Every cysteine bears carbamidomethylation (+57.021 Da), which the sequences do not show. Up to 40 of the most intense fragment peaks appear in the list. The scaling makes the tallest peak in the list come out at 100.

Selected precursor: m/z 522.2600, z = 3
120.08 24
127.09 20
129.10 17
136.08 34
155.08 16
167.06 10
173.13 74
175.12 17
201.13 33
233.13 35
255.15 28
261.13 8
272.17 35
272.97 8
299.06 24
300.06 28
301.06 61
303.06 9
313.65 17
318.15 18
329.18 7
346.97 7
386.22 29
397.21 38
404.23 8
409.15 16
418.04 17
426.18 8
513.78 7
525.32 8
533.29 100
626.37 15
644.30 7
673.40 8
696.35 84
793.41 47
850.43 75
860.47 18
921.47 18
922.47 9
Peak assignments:
175.12	y1
272.17	y2
386.22	y3
533.29	y4
696.35	y5
793.41	y6
397.21	y6++
850.43	y7
921.47	y8
201.13	b2
329.18	b3
644.30	b6
255.15	y2-NH3
173.13	a2
127.09	GP-CO internal
155.08	GP internal
233.13	PY-CO internal
261.13	PY internal
318.15	GPY internal
120.08	F immonium
136.08	Y immonium
Interpretation: TVQNNSAGPYFNPR - 99%
Mods: none
Share of listed intensity explained: 72%
Bonds covered: 10 of 13

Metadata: The sample was taken from Homo sapiens. Ion dissociation was performed by HCD.